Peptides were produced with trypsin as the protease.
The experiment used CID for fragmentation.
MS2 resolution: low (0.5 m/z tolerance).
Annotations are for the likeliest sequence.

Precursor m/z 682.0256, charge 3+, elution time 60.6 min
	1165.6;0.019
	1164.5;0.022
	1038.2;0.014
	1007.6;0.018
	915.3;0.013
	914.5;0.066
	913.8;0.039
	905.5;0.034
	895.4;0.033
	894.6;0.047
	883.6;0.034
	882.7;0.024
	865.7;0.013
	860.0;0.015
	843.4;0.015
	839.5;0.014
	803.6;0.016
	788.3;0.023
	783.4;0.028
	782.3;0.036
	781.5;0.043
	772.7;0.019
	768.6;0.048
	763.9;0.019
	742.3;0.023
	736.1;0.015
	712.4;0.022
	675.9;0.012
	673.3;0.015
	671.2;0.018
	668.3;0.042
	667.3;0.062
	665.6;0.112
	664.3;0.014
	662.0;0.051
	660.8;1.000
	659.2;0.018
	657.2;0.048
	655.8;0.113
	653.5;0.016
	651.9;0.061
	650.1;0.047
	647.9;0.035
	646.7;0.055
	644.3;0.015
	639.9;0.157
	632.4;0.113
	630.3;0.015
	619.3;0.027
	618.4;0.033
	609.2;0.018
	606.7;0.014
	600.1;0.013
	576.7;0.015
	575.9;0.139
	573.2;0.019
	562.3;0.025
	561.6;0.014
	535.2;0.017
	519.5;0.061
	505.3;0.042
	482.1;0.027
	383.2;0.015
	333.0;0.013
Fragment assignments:
519.5 b9^2
575.9 b10^2
632.4 b11^2
651.9 y12^2
742.3 b6
781.5 y7
894.6 y8
895.4 y8 isotope
Hits:
  IGWRNDASHLLVFTTDAK [0.90]
Modified residues: none | Chemical formula: C92H142N26O27 | Monoisotopic mass: 2043.0538 Da | Intensity explained: 16% | Bonds covered: 4 of 17 | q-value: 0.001 | Neutral mass: 2043.055 Da | Stretches of unproven order: I1-D6, A7-H9, V12-K18